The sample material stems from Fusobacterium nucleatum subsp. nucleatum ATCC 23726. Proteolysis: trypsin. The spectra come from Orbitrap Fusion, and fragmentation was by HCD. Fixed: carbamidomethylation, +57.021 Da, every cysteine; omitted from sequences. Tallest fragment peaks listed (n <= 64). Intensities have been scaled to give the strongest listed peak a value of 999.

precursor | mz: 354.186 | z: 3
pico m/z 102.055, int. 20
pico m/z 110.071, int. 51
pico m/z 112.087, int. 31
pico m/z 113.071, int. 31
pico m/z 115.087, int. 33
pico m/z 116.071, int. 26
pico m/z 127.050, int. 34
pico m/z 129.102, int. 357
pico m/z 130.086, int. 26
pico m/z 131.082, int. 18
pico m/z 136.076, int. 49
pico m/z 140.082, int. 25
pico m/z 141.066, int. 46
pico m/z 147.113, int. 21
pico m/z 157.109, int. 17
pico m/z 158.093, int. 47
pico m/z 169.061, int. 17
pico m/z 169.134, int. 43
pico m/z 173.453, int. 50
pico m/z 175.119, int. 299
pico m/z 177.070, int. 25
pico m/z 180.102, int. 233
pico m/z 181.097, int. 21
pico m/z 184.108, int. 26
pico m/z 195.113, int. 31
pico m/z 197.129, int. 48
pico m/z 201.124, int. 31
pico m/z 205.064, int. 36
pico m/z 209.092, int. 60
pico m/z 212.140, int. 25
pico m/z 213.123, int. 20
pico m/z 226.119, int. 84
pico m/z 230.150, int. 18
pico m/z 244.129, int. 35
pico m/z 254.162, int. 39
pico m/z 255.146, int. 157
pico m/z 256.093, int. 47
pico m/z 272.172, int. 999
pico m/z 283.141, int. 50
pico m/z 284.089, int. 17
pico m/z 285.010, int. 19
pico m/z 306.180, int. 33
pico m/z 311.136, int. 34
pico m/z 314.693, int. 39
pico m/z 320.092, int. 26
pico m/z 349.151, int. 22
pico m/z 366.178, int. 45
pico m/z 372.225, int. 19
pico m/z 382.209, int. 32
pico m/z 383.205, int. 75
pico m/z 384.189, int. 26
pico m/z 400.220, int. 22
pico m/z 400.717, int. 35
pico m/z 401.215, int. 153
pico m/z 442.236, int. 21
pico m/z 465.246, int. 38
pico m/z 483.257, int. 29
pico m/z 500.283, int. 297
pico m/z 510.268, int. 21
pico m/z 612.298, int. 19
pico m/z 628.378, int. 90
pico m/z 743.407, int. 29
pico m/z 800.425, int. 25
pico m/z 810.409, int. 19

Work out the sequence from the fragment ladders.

Since the precursor at m/z 354.186 has charge 3+, its neutral mass is 1059.536 Da.

Start at 19.018 (water plus a proton) and follow the y series from the C-terminus:
y1 175.119: +156.101 = R
y2 272.172: +97.053 = P
y3 401.215: +129.043 = E
y4 500.283: +99.068 = V
y5 628.378: +128.095 = K
y6 743.407: +115.029 = D
y7 800.425: +57.018 = G
Last y ion to MH+: 260.12 = tentatively L/I + M(+15.99), or P + Y, order unknown

Result: [gap 260.12]GDKVEPR, incomplete where a mass is shown.

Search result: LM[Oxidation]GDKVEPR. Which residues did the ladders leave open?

260.12 Da is LM[Oxidation], whose residues add up to 260.119.
Calculated mass 1059.538 Da; observed 1059.536 Da.

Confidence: 99%
Peak assignments: [(175.119, "y1"), (272.172, "y2"), (401.215, "y3"), (500.283, "y4"), (628.378, "y5"), (314.693, "y5++"), (743.407, "y6"), (800.425, "y7"), (400.717, "y7++"), (157.109, "y1-H2O"), (158.093, "y1-NH3"), (254.162, "y2-H2O"), (255.146, "y2-NH3"), (383.205, "y3-H2O"), (384.189, "y3-NH3"), (483.257, "y4-NH3"), (306.180, "y5-NH3++"), (197.129, "b2-CH4SO"), (177.070, "internal M[Oxidation]G-CO"), (205.064, "internal M[Oxidation]G"), (244.129, "internal DK"), (320.092, "internal M[Oxidation]GD"), (400.220, "internal GDKV"), (102.055, "Imm-E"), (112.087, "Imm-R-NH3")]